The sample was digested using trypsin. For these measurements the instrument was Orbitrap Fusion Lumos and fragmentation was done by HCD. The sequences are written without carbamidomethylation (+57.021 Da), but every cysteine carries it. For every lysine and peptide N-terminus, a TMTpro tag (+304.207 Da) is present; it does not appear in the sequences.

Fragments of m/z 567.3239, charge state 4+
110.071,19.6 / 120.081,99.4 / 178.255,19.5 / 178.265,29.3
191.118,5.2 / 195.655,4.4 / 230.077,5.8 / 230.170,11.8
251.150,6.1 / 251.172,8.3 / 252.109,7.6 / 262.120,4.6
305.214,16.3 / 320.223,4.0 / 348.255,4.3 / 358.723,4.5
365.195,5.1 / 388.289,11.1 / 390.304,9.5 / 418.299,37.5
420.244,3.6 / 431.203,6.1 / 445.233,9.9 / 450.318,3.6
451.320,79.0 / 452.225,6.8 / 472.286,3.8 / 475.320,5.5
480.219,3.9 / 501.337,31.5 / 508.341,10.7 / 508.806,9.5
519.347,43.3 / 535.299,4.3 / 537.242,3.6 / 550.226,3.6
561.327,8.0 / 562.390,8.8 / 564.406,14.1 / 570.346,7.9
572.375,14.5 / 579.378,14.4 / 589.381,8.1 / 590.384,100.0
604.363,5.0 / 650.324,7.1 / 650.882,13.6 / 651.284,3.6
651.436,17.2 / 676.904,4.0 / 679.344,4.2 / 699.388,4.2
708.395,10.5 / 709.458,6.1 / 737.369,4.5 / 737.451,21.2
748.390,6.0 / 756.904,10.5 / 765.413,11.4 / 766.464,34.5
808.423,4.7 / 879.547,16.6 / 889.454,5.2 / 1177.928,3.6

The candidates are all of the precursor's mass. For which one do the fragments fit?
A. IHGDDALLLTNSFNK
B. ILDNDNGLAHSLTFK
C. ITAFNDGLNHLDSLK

C, sequence ITAFNDGLNHLDSLK. b and y ions matched in the spectrum: 2 for A, 2 for B and 14 for C.

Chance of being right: 99%
Peak assignments: y1 at 451.320; y2 at 564.406; y3 at 651.436; y4 at 766.464; y5 at 879.547; y6(2+) at 508.806; y9(2+) at 650.882; y10(2+) at 708.395; y11(2+) at 765.413; b1 at 418.299; b2 at 519.347; b3 at 590.384; b4 at 737.451; b12(2+) at 808.423; y10-18(2+) at 699.388; y11-17(2+) at 756.904; b2-18 at 501.337; b3-18 at 572.375; a1 at 390.304; a3 at 562.390; a4 at 709.458; int ND at 230.077; int HL at 251.150; int NH at 252.109; int FN at 262.120; int LNH at 365.195; int NHLD at 480.219; immonium H at 110.071; immonium F at 120.081; tag ion at 305.214